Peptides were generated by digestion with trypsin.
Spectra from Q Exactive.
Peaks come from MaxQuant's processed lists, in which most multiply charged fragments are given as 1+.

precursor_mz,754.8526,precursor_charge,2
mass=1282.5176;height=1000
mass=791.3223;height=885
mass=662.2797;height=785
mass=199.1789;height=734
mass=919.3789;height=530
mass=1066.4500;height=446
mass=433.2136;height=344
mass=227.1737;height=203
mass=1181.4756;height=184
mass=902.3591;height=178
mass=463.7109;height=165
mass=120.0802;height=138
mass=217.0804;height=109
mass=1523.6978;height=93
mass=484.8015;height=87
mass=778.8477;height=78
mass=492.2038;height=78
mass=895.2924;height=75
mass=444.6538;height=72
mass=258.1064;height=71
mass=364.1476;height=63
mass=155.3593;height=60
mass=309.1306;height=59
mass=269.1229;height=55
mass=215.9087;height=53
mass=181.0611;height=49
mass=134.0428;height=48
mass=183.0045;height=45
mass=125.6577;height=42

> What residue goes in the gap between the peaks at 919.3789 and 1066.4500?
The step is 147.0711; phenylalanine (F) has residue mass 147.0684 and matches it.

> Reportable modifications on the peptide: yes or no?
None to report.

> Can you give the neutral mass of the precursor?
It comes to 1507.691 Da, via (m/z − 1.00728) × 2.

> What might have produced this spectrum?
LITDFQEGGDSGGGR - 99%

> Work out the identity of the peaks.
ion	m/z
y13	1282.5176
y9	791.3223
y8	662.2797
a2	199.1789
y10	919.3789
y11	1066.4500
y5	433.2136
b2	227.1737
y12	1181.4756
y10-NH3	902.3591
immonium F	120.0802
internal TD	217.0804
internal TDFQ	492.2038
internal QE	258.1064
internal TDF	364.1476

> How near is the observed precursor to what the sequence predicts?
That is an error of +0.2 ppm, since the calculated m/z is 754.8524.

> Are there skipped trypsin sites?
Missed sites: 0.